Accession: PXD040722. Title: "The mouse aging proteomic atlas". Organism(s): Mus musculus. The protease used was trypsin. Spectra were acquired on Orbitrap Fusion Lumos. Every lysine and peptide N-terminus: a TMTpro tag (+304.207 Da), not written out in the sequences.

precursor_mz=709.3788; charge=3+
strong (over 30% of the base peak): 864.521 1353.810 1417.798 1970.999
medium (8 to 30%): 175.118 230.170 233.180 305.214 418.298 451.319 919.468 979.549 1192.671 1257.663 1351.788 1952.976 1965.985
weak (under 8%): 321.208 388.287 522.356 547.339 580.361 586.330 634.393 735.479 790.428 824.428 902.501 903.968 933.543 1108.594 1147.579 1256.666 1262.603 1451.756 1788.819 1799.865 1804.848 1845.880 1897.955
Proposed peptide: ELENEVEN[Deamidated]EQKR, probability 0.95
Matched intensity: 28%
Bonds covered: 8 of 11
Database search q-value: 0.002
Measured neutral mass: 2125.115 Da
Interpreted peaks: 175.118 [y1], 305.214 [intact tag], 547.339 [b2], 735.479 [y3], 790.428 [b4], 864.521 [y4], 919.468 [b5], 979.549 [y5], 1108.594 [y6], 1147.579 [b7], 1262.603 [b8]